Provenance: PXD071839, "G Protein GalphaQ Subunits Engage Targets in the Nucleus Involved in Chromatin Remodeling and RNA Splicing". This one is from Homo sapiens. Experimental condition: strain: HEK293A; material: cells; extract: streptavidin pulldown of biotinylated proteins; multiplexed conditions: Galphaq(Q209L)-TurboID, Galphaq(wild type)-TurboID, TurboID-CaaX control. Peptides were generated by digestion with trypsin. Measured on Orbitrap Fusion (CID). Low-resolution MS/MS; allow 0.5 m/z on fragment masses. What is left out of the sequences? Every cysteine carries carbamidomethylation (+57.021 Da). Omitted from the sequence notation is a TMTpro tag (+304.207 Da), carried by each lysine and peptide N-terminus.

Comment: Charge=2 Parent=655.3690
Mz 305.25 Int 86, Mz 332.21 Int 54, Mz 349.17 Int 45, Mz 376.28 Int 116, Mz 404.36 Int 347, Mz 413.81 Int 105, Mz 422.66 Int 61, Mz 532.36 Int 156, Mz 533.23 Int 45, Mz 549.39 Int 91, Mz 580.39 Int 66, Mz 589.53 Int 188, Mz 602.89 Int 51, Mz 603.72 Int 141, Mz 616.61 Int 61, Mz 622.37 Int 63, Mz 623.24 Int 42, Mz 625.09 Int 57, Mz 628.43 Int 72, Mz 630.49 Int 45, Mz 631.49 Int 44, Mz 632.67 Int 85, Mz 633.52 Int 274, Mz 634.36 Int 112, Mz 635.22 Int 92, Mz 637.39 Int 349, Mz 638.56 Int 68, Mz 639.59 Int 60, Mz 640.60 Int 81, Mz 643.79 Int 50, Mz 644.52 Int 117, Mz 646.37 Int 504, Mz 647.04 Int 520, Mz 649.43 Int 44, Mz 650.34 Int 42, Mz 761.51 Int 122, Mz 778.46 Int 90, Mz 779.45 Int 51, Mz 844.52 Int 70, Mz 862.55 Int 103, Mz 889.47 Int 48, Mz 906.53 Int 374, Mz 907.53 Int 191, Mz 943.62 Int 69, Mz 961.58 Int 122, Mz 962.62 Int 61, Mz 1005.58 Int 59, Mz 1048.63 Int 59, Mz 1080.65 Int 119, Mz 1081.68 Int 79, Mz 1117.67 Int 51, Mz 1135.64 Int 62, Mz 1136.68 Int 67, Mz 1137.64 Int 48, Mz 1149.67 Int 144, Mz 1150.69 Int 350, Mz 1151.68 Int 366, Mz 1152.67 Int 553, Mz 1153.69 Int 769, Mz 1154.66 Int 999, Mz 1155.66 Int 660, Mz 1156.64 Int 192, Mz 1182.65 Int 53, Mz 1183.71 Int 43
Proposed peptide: VQQTTVSSR - 99%
Modified residues: only the fixed ones | Monoisotopic mass: 1308.7322 Da | Mass error: -6.7 ppm | Share of listed intensity explained: 27% | Backbone bonds with an ion: 7 of 8 | Protein's organism: Homo sapiens | Order not fixed by the main ion series: Q3-T4
Fragment matches: 349.17 (y3), 549.39 (y5), 778.46 (y7), 906.53 (y8), 404.36 (b1), 532.36 (b2), 761.51 (b4), 862.55 (b5), 961.58 (b6), 1048.63 (b7), 1135.64 (b8), 332.21 (y3-NH3), 889.47 (y8-NH3), 844.52 (b5-H2O), 943.62 (b6-H2O), 1117.67 (b8-H2O), 376.28 (a1), 646.37 (precursor-H2O^2+), 533.23 (b2 isotope), 779.45 (y7 isotope), 907.53 (y8 isotope), 962.62 (b6 isotope)